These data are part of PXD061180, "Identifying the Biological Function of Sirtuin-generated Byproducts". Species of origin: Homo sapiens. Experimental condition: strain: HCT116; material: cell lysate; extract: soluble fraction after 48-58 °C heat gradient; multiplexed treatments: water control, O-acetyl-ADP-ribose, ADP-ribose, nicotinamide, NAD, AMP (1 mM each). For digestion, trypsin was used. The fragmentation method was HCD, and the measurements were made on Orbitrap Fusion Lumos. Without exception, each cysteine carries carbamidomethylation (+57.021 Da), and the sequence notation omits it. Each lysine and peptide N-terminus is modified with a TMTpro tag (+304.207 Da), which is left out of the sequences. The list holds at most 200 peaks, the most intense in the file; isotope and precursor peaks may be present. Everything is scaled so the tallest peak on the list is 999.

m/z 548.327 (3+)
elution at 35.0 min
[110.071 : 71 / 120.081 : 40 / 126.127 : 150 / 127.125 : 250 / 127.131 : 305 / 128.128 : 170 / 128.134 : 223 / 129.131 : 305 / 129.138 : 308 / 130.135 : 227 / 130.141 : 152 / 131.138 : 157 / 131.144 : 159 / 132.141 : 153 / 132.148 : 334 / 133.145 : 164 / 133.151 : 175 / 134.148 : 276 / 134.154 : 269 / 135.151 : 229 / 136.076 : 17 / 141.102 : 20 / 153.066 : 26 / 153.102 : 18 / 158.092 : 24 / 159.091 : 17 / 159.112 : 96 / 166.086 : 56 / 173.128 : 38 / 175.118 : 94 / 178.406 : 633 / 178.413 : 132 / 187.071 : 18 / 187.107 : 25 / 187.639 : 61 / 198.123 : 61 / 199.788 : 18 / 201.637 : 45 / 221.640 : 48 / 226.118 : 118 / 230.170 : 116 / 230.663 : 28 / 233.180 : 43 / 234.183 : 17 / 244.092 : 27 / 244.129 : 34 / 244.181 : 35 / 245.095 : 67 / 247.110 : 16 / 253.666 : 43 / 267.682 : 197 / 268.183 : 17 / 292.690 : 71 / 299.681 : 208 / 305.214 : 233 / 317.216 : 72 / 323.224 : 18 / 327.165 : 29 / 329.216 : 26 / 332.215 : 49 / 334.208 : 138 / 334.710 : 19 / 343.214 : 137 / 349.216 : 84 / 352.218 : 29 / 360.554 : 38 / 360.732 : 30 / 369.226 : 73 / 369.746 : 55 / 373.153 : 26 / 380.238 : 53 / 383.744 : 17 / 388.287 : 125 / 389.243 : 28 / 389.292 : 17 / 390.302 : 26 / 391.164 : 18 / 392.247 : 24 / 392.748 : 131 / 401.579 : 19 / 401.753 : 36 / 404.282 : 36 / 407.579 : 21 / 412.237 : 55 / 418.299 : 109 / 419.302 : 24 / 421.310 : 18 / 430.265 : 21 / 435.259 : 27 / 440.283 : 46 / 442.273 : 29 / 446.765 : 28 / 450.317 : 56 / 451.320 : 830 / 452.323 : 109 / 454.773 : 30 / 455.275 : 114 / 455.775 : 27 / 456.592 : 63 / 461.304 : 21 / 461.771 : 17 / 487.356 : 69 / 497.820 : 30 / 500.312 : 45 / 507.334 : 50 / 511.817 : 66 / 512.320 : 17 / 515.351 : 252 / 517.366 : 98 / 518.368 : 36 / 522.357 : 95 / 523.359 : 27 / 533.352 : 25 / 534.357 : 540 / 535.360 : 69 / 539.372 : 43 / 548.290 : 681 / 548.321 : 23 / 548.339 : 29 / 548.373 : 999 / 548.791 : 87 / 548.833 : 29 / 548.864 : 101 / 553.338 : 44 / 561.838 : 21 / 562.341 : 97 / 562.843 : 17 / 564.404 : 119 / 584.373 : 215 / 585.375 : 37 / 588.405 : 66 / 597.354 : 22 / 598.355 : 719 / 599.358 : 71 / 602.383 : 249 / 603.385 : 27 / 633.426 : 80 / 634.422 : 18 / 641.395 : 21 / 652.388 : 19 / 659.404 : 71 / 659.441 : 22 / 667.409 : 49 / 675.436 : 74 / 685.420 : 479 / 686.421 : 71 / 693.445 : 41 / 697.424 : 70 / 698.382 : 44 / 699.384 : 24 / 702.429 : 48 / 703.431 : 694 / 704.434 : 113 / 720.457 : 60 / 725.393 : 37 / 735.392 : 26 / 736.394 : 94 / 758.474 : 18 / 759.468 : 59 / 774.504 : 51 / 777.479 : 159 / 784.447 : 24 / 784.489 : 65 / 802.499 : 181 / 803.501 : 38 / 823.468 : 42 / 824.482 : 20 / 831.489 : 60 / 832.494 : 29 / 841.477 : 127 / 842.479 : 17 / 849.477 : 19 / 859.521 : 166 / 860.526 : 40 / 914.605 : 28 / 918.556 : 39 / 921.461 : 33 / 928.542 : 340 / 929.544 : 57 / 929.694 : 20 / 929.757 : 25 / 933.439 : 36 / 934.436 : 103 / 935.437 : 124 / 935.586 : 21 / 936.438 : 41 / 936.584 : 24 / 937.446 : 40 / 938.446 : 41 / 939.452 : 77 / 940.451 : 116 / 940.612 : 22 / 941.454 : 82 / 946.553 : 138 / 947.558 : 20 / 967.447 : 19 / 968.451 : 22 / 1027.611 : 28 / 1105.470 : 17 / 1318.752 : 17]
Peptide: PLSTVGSVM[+15.9949]K, near certain, 98%
Modified residues: oxidation on M9; Theoretical neutral mass: 1641.9621 Da; Explained intensity: 58%; Bond coverage: 8 of 9; Protein match: AP-1 complex subunit beta-1 (AP1B1, Q10567); Taxon: Homo sapiens; Precursor neutral mass: 1641.959 Da; Cleavage: one end was not made by the enzyme; Order not shown by the fragments: P1-L2
What each peak is: 126.127 reporter, 127.125 reporter, 127.131 reporter, 128.128 reporter, 128.134 reporter, 129.131 reporter, 129.138 reporter, 130.135 reporter, 130.141 reporter, 131.138 reporter, 131.144 reporter, 132.141 reporter, 132.148 reporter, 133.145 reporter, 133.151 reporter, 134.148 reporter, 134.154 reporter, 135.151 reporter, 159.112 SV-CO internal, 187.107 SV internal, 226.118 VGS-H2O internal, 244.129 VGS internal, 247.110 VM[+15.9949] internal, 267.682 y2-CH4SO 2+, 268.183 y2-CH4SO 2+ iso1, 299.681 y2 2+, 305.214 cleaved tag, 317.216 y3-CH4SO 2+, 349.216 y3 2+, 391.164 GSVM[+15.9949] internal, 412.237 y5-H2O 2+, 451.320 y1, 452.323 y1 iso1, 461.771 y6-H2O 2+, 487.356 a2, 515.351 b2, 534.357 y2-CH4SO, 535.360 y2-CH4SO iso1, 584.373 b3-H2O, 585.375 b3-H2O iso1, 598.355 y2, 599.358 y2 iso1, 602.383 b3, 603.385 b3 iso1, 633.426 y3-CH4SO, 675.436 a4, 685.420 b4-H2O, 686.421 b4-H2O iso1, 697.424 y3, 703.431 b4, 704.434 b4 iso1, 720.457 y4-CH4SO, 774.504 a5, 777.479 y5-CH4SO, 784.489 b5-H2O, 802.499 b5, 803.501 b5 iso1, 823.468 y5-H2O, 841.477 y5, 842.479 y5 iso1, 859.521 b6, 860.526 b6 iso1, 918.556 a7, 928.542 b7-H2O, 929.544 b7-H2O iso1, 946.553 b7, 947.558 b7 iso1, 1027.611 b8-H2O